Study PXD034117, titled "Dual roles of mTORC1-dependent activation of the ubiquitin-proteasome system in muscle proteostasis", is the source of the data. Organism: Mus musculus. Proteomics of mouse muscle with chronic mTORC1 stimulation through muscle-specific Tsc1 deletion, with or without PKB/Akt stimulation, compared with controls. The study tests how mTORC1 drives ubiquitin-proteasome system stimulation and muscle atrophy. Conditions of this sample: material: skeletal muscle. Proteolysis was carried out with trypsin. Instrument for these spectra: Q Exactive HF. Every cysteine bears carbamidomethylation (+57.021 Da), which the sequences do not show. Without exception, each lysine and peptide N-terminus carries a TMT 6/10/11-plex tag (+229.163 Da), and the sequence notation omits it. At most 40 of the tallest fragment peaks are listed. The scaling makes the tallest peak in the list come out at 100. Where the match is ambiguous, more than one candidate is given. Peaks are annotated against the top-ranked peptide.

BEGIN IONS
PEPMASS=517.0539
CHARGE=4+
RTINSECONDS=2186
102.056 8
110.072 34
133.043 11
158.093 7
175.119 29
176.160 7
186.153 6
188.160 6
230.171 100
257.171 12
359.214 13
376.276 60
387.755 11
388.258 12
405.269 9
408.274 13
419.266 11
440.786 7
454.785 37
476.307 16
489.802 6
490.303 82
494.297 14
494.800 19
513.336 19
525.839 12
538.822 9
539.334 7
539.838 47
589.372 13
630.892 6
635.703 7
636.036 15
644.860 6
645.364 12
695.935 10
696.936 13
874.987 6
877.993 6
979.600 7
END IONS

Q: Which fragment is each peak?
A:
immonium H: 110.072
immonium C(cam): 133.043
whole tag: 230.171
y2²⁺: 257.171
y1: 376.276
b3²⁺: 419.266
b4²⁺: 454.785
b5²⁺: 490.303
y2: 513.336
b6²⁺: 539.838
b7²⁺: 589.372
b8-H2O²⁺: 630.892
b5: 979.600

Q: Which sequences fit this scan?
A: KSYAAVVTNCHK
Confidence: 99%
Could also be: none in contention

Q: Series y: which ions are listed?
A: y1 and y2.